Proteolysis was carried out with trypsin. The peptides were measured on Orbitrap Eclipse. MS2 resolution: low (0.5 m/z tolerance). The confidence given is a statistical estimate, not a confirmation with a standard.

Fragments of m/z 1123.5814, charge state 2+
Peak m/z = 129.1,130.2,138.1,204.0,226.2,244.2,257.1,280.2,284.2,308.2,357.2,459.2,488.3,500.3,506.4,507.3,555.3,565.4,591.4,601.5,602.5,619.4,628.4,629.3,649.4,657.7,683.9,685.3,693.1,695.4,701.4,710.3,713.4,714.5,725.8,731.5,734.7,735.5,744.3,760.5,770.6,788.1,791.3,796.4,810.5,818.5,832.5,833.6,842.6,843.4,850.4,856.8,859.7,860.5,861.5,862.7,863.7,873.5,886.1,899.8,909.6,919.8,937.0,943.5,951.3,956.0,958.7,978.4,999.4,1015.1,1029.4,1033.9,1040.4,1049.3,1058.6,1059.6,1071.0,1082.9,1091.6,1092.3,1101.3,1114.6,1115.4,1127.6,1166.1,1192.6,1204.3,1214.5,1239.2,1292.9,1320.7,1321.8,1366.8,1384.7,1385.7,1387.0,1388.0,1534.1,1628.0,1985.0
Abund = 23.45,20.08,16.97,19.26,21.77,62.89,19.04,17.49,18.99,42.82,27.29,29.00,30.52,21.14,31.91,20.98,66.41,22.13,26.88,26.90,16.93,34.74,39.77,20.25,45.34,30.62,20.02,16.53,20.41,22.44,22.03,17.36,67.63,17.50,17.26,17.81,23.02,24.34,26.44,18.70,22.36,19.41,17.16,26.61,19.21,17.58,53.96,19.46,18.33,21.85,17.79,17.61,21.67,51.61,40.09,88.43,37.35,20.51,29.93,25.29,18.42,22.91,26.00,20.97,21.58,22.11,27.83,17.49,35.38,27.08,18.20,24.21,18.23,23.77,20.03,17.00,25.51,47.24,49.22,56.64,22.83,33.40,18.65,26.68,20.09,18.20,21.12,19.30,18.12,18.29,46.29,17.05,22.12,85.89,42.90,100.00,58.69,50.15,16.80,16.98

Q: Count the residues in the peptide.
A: Residue count: 21.

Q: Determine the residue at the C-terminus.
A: Lysine, symbol K.

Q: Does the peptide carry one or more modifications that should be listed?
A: Yes, specifically oxidation on M4.

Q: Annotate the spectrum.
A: 244.2 -> y2 +PK; 357.2 -> y3 +I; 555.3 -> y5 +PT; 862.7 -> y8 +PPL; 1387.0 -> y14; 1534.1 -> y15 +F; 713.4 -> b6; 860.5 -> b7 +F; 1127.6 -> b10 +PAV; 657.7 -> b12^2+ +EG; 1384.7 -> b13 +A; 693.1 -> b13^2+; 129.1 -> y1-18; 226.2 -> y2-18; 459.2 -> b4-18; 695.4 -> b6-18; 842.6 -> b7-18; 1366.8 -> b13-18; 1985.0 -> b19-18; 832.5 -> a7; 1114.6 -> parent-18^2+; 714.5 -> b6 M+1; 863.7 -> y8 M+1; 1385.7 -> b13 M+1; 1388.0 -> y14 M+1

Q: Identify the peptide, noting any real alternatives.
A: EAEM(ox)VHFPAVEGAPPLPTIPK, 99%

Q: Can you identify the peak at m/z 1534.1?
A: The peak at m/z 1534.1 is assigned to y15, which represents the last 15 residues (FPAVEGAPPLPTIPK), charge 1+.

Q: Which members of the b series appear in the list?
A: b6, b7, b10, b12 and b13.

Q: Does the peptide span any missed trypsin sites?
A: None.

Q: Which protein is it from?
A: Alveolin domain containing intermediate filament IMC1 (ALV1, A0A125YFV7), residues 295 to 315.